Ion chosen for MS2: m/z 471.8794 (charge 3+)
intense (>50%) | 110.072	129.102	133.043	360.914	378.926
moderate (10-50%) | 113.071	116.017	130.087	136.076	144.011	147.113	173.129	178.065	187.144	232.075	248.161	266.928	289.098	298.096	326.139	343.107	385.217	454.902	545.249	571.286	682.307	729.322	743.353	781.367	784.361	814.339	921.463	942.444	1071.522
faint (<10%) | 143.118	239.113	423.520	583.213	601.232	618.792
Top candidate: C(+57.02)QAC(+57.02)IVHC(+57.02)HTK [high]
Modified residues: carbamidomethylation on C1, carbamidomethylation on C4 and carbamidomethylation on C8
Molecular formula: C56H92N20O17S3
Calculated mass: 1412.6111 Da
Mass error: +3.7 ppm
Matched intensity: 39%
Backbone bonds with an ion: 7 of 10
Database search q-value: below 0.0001
Observed mass: 1412.616 Da
Order taken from the database: C1-Q2, A3-I5
Assigned peaks: 147.113: y1; 248.161: y2; 385.217: y3; 545.249: y4; 682.307: y5; 781.367: y6; 289.098: b2; 129.102: y1-H2O; 130.087: y1-NH3; 618.792: y10-NH3++; 343.107: b3-NH3; 133.043: a1; 110.072: imm. H

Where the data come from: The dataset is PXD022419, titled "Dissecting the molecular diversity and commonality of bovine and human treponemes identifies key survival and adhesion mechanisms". Sample details: material: cell pellet. Proteins were proteolysed with trypsin. Mass spectrometer used: Q Exactive.